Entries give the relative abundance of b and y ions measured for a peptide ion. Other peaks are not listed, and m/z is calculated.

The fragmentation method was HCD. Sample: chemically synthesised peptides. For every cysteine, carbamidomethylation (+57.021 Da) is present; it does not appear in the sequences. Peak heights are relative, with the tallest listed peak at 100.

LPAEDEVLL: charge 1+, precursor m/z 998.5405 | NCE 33
1) 885.456|5 [y8+]
2) 867.446|8 [b8+]
3) 754.362|62 [b7+]
4) 655.293|100 [b6+]
5) 526.251|47 [b5+]
6) 411.224|32 [b4+]
7) 282.181|23 [b3+]
8) 245.186|5 [y2+]
9) 211.144|28 [b2+]

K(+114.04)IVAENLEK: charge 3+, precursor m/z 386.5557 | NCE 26
1) 802.430|18 [y7+]
2) 703.362|100 [y6+]
3) 632.325|30 [y5+]
4) 526.335|7 [b4+]
5) 503.282|18 [y4+]
6) 455.298|12 [b3+]
7) 389.239|16 [y3+]
8) 356.229|39 [b2+]
9) 352.185|5 [y6++]
10) 276.155|13 [y2+]
11) 147.113|20 [y1+]

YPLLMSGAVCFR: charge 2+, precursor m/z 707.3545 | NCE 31
1) 1250.638|6 [y11+]
2) 1153.586|40 [y10+]
3) 1040.502|65 [y9+]
4) 927.418|100 [y8+]
5) 796.377|84 [y7+]
6) 709.345|39 [y6+]
7) 705.364|4 [b6+]
8) 652.324|5 [y5+]
9) 625.823|18 [y11++]
10) 618.332|5 [b5+]
11) 581.286|6 [y4+]
12) 487.292|16 [b4+]
13) 482.218|6 [y3+]
14) 374.207|34 [b3+]
15) 261.123|38 [b2+]
16) 175.119|10 [y1+]

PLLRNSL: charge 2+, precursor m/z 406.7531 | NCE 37
1) 715.446|90 [y6+]
2) 681.404|2 [b6+]
3) 602.362|100 [y5+]
4) 594.372|3 [b5+]
5) 489.278|36 [y4+]
6) 333.177|2 [y3+]
7) 297.690|1 [b5++]
8) 240.668|2 [b4++]
9) 219.134|3 [y2+]
10) 211.144|14 [b2+]
11) 132.102|13 [y1+]

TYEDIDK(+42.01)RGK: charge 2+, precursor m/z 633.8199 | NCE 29
1) 1002.521|100 [y8+]
2) 873.479|67 [y7+]
3) 758.452|38 [y6+]
4) 645.368|70 [y5+]
5) 583.296|46 [y9++]
6) 530.341|57 [y4+]
7) 509.188|34 [b4+]
8) 501.764|61 [y8++]
9) 437.243|9 [y7++]
10) 360.235|6 [y3+]
11) 265.118|84 [b2+]
12) 204.134|6 [y2+]
13) 147.113|8 [y1+]

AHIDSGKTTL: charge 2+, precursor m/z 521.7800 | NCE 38
1) 834.457|5 [y8+]
2) 721.373|7 [y7+]
3) 709.363|3 [b7+]
4) 606.346|3 [y6+]
5) 581.268|3 [b6+]
6) 524.246|2 [b5+]
7) 519.314|2 [y5+]
8) 486.261|4 [y9++]
9) 462.292|2 [y4+]
10) 437.214|6 [b4+]
11) 405.709|2 [b8++]
12) 361.190|2 [y7++]
13) 322.187|15 [b3+]
14) 233.150|10 [y2+]
15) 209.103|100 [b2+]
16) 132.102|3 [y1+]

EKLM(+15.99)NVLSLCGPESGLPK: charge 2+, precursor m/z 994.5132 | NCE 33
1) 1470.762|10 [y14+]
2) 1356.719|10 [y13+]
3) 1261.628|2 [b11+]
4) 1257.651|51 [y12+]
5) 1204.606|5 [b10+]
6) 1144.567|51 [y11+]
7) 1057.535|19 [y10+]
8) 1044.576|5 [b9+]
9) 944.451|31 [y9+]
10) 931.492|2 [b8+]
11) 929.992|5 [y17++]
12) 844.460|10 [b7+]
13) 809.402|1 [y15++]
14) 784.420|28 [y8+]
15) 731.376|9 [b6+]
16) 727.398|12 [y7+]
17) 518.264|7 [b4+]
18) 501.303|17 [y5+]
19) 414.271|9 [y4+]
20) 371.229|19 [b3+]
21) 357.250|2 [y3+]
22) 258.145|8 [b2+]
23) 244.166|100 [y2+]
24) 147.113|8 [y1+]